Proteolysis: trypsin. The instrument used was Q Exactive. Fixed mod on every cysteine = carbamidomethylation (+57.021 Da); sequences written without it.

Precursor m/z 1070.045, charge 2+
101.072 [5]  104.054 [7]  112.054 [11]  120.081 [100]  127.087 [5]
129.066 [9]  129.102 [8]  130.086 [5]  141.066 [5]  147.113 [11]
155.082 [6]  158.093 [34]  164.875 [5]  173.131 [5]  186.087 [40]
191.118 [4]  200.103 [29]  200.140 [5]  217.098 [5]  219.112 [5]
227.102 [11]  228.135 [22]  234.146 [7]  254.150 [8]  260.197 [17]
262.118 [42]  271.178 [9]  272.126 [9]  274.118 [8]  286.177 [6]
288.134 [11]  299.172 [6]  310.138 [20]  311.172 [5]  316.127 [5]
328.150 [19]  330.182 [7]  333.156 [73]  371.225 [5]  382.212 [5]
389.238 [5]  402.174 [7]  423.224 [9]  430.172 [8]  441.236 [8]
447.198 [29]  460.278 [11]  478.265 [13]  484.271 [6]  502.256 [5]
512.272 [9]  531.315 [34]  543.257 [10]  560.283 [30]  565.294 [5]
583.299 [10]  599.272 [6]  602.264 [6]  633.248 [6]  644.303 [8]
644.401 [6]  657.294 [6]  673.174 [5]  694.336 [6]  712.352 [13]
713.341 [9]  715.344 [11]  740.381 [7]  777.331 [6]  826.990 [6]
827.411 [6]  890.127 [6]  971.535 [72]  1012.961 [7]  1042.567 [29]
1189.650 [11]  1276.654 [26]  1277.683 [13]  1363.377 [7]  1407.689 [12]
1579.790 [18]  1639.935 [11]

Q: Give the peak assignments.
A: 104.054 imm. M, 120.081 imm. F, 129.102 y1-H2O, 130.086 y1-NH3, 147.113 y1, 158.093 a2, 186.087 b2, 191.118 internal AF-CO, 200.140 internal NI-CO, 219.112 internal AF, 227.102 internal PE, 228.135 internal NI, 260.197 y2, 262.118 internal FN, 272.126 internal AAE, 286.177 internal ITA, 310.138 internal PET-H2O, 316.127 b3-NH3, 328.150 internal PET, 333.156 b3, 371.225 y3-H2O, 389.238 y3, 430.172 b4-NH3, 441.236 internal PETI, 447.198 b4, 460.278 y4, 512.272 internal PETIA, 531.315 y5, 543.257 b5-NH3, 560.283 b5, 644.303 b6-NH3, 644.401 y6, 715.344 b7-NH3, 971.535 y9, 1042.567 y10, 1189.650 y11, 1579.790 y15

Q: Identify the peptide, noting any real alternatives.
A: NAFNITAMSFAPETIAAEIK
Posterior probability: 0.99
Other possibilities: none